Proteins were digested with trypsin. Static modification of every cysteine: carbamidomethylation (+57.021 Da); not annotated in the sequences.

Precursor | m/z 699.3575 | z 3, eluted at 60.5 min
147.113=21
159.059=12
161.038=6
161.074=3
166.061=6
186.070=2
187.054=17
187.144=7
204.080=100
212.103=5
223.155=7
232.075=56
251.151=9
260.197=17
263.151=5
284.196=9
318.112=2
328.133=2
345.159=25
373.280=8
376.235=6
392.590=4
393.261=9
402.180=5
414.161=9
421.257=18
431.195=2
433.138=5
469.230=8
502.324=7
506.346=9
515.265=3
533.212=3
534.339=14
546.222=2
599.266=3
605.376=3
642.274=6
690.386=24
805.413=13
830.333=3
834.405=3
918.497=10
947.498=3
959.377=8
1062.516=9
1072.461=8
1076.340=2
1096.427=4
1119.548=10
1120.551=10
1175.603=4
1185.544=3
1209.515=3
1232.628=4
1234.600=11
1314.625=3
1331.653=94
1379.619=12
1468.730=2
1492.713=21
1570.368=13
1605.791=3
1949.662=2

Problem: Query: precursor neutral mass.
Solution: It is 2095.051 Da, since (m/z − 1.00728) × 3 gives that value.

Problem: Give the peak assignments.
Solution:
147.11  y1 +K
260.20  y2 +L
373.28  y3 +I
187.14  y3 2+
502.32  y4 +E
690.39  y6 +GM
805.41  y7 +D
918.50  y8 +I
1120.55  y10 +SD
1234.60  y11 +N
1331.65  y12 +P
232.08  b2 +CA
345.16  b3 +L
402.18  b4 +G
515.27  b5 +I
1314.63  y12-NH3
204.08  a2
212.10  internal-PN
223.16  internal-IH-CO
251.15  internal-IH
284.20  internal-LGI
318.11  internal-GME
414.16  internal-PNSD
421.26  internal-GIIH
431.20  internal-GMEI
433.14  internal-DGME
642.27  internal-PNSDID

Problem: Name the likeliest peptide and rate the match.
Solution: CALGIIHPNSDIDGMEILK
Assignment confidence: 0.99